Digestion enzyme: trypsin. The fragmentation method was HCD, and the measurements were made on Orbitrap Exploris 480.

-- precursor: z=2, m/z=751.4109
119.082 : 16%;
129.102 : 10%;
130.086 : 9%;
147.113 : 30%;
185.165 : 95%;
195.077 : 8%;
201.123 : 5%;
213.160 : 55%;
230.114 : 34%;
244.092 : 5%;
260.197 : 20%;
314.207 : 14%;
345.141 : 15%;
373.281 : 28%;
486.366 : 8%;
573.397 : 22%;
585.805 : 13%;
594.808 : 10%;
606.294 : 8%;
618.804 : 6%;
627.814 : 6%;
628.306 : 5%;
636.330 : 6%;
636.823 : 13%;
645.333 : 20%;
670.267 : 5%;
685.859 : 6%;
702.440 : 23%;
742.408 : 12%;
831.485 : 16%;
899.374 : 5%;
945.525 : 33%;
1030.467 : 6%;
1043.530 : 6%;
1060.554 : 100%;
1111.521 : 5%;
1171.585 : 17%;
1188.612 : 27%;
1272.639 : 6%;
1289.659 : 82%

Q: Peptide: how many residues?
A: Residues: 13.

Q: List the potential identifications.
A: LVTQDNEESILIK
Confidence: 0.99

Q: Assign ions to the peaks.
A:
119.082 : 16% [?];
129.102 : 10% [y1-H2O+];
130.086 : 9% [y1-NH3+];
147.113 : 30% [y1+];
185.165 : 95% [a2+];
195.077 : 8% [?];
201.123 : 5% [int VT];
213.160 : 55% [b2+];
230.114 : 34% [int TQ];
244.092 : 5% [int QD];
260.197 : 20% [y2+];
314.207 : 14% [b3+];
345.141 : 15% [int TQD];
373.281 : 28% [y3+];
486.366 : 8% [y4+];
573.397 : 22% [y5+];
585.805 : 13% [y10-H2O++];
594.808 : 10% [y10++];
606.294 : 8% [?];
618.804 : 6% [?];
627.814 : 6% [?];
628.306 : 5% [?];
636.330 : 6% [y11-H2O++];
636.823 : 13% [y11-NH3++];
645.333 : 20% [y11++];
670.267 : 5% [?];
685.859 : 6% [y12-H2O++];
702.440 : 23% [y6+];
742.408 : 12% [precursor-H2O++];
831.485 : 16% [y7+];
899.374 : 5% [?];
945.525 : 33% [y8+];
1030.467 : 6% [?];
1043.530 : 6% [y9-NH3+];
1060.554 : 100% [y9+];
1111.521 : 5% [b10-H2O+];
1171.585 : 17% [y10-NH3+];
1188.612 : 27% [y10+];
1272.639 : 6% [y11-NH3+];
1289.659 : 82% [y11+]

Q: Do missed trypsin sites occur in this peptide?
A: No.

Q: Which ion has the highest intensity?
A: The ion y9+ accounts for m/z 1060.554: the last 9 residues (DNEESILIK), charge 1+.

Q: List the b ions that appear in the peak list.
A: b2 and b3.

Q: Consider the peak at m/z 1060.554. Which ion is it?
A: That's y9+ at m/z 1060.554, in other words the last 9 residues (DNEESILIK), charge 1+.